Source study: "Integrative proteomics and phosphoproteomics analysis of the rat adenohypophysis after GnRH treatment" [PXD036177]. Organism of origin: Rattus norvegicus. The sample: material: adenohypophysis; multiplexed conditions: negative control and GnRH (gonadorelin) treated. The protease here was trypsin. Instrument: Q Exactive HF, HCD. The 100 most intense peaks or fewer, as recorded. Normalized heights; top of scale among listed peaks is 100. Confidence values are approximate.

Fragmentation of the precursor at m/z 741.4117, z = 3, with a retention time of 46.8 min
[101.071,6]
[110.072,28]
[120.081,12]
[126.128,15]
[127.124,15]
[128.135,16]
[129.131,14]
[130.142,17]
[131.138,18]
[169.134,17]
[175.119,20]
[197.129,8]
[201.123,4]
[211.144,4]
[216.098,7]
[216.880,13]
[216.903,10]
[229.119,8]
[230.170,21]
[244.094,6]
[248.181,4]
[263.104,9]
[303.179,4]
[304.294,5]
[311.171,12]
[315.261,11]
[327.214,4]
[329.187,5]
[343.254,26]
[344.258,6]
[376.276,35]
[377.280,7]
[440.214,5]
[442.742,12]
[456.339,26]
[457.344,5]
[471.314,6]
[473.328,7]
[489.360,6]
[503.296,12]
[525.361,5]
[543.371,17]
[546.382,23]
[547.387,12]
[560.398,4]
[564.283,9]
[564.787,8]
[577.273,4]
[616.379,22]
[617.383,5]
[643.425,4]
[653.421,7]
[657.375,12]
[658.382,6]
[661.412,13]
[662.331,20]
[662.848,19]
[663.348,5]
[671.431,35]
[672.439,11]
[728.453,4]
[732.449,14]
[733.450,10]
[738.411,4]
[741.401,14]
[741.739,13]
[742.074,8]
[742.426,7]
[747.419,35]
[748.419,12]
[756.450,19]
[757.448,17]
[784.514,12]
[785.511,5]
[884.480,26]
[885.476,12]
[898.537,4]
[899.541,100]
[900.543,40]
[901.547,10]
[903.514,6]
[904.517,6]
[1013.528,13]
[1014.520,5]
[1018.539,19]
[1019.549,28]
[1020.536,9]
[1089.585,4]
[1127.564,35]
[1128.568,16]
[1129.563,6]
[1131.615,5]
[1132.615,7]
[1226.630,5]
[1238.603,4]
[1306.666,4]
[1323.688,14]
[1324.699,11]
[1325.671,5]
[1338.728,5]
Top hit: (+229.16)-IISQLDPVNEHMLNTIR
Confidence in the match: 99%
Modifications: a TMT 6/10/11-plex tag on the N-terminus
Chemical formula: C94[13C]4H165N26[15N]O29S
Mass error: +1.8 ppm
Backbone bonds with an ion: 14 of 16
Termini: one end was not made by the enzyme
Stretches of unproven order: N14-I16
Peak identities:
- 175.119: y1
- 503.296: y4
- 616.379: y5
- 747.419: y6
- 884.480: y7
- 442.742: y7++
- 1013.528: y8
- 1127.564: y9
- 564.283: y9++
- 1226.630: y10
- 1323.688: y11
- 343.254: b1
- 456.339: b2
- 543.371: b3
- 671.431: b4
- 784.514: b5
- 899.541: b6
- 738.411: b11++
- 1306.666: y11-NH3
- 525.361: b3-H2O
- 653.421: b4-H2O
- 315.261: a1
- 169.134: PV-CO internal
- 197.129: PV internal
- 201.123: IS internal
- 216.098: SQ internal
- 229.119: LD internal
- 244.094: NE internal
- 311.171: PVN internal
- 440.214: PVNE internal
- 577.273: PVNEH internal
- 101.071: Imm-Q
- 110.072: Imm-H
- 230.170: intact tag
- 126.128: reporter
- 127.124: reporter
- 128.135: reporter
- 129.131: reporter
- 130.142: reporter
- 131.138: reporter
- 344.258: b1 isotope
- 457.344: b2 isotope
- 564.787: y9++ isotope
- 617.383: y5 isotope
- 672.439: b4 isotope
- 748.419: y6 isotope
- 785.511: b5 isotope
- 885.476: y7 isotope
- 900.543: b6 isotope
- 901.547: b6 2nd isotope
- 1128.568: y9 isotope
- 1129.563: y9 2nd isotope
- 1324.699: y11 isotope